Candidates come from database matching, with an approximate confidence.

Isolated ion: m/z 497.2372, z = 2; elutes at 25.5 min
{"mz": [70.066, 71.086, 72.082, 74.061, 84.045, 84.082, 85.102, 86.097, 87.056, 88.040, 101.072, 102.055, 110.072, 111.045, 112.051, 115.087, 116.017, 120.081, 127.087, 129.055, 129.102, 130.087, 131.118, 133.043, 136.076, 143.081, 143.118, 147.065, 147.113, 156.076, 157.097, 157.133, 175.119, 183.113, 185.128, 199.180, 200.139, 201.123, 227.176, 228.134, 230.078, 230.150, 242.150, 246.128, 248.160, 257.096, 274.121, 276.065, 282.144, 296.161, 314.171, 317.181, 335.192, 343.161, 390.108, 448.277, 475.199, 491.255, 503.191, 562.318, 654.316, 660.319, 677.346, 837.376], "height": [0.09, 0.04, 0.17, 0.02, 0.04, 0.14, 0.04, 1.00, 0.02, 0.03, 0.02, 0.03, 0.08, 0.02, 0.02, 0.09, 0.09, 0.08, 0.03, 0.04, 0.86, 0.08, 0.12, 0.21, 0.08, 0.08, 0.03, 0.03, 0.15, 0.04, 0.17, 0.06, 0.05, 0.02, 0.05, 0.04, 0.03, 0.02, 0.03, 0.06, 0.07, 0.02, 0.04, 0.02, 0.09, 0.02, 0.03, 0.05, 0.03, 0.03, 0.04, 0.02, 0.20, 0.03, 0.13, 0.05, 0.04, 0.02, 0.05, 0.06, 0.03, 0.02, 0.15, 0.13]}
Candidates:
#1 [Carbamyl]-LC[Carbamidomethyl]DNLSTK	99%
Mods: carbamylation on the N-terminus and carbamidomethylation on C2
Precursor error: +0.2 ppm
Share of listed intensity explained: 68%
Protein match: Vitamin D-binding protein (GC, P02774)
Protein positions: 285-292
Species: Homo sapiens
Neutral mass: 992.460 Da
Stretches of unproven order: none
Fragment assignments: immonium T at 74.061; immonium K-NH3 at 84.082; immonium L/I at 86.097; immonium N at 87.056; immonium D at 88.040; a1 at 129.102; y1-NH3 at 130.087; immonium C(cam) at 133.043; y1 at 147.113; b1 at 157.097; internal LS-H2O at 183.113; internal NL-CO at 200.139; internal LS at 201.123; internal NL at 228.134; internal DN at 230.078; y2-H2O at 230.150; y2 at 248.160; internal C[Carbamidomethyl]D at 276.065; y3-H2O at 317.181; y3 at 335.192; internal DNL at 343.161; internal C[Carbamidomethyl]DN at 390.108; y4 at 448.277; internal C[Carbamidomethyl]DNL at 503.191; y5 at 562.318; y6-NH3 at 660.319; y6 at 677.346; y7 at 837.376

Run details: Species sampled: Homo sapiens. The sample: material: lung tissue; clinical group: lung squamous cell carcinoma tumor; method: label-free LC-MS/MS, Q Exactive, basic reversed-phase fractionation; fraction: bRPLC fraction 04. The proteins underwent trypsin digestion. Frag. method: HCD.